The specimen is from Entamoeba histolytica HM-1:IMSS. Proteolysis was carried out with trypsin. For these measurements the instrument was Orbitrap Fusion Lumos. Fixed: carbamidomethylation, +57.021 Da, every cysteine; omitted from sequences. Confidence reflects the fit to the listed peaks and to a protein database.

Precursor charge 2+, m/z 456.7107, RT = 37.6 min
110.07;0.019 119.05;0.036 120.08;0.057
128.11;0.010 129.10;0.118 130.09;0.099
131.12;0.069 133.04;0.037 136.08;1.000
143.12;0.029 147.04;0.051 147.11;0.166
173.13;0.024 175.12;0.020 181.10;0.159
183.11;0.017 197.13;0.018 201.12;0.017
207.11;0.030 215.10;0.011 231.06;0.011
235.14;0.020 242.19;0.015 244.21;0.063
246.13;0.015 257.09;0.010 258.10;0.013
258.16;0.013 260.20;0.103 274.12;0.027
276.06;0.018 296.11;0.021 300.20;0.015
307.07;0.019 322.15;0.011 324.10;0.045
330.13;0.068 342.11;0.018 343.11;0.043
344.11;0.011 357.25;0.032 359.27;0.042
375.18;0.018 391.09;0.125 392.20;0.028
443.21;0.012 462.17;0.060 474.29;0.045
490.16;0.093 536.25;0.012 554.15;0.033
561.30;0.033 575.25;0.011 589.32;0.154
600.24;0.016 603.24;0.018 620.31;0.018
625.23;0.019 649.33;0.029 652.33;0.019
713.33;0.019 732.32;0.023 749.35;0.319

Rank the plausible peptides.
YCDDVLK (prob. 99%)

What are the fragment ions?
y1 147.11; y2 260.20; y3 359.27; y4 474.29; y5 589.32; y6 749.35; y6++ 375.18; b2 324.10; b4 554.15; y1-H2O 129.10; y1-NH3 130.09; y2-H2O 242.19; y6-NH3 732.32; a2 296.11; int(DV) 215.10; int(DD) 231.06; int(CD) 276.06; int(DDV) 330.13; int(CDD) 391.09; int(DDVL) 443.21; int(CDDV) 490.16; immonium C(cam) 133.04; immonium Y 136.08

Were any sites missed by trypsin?
None were missed.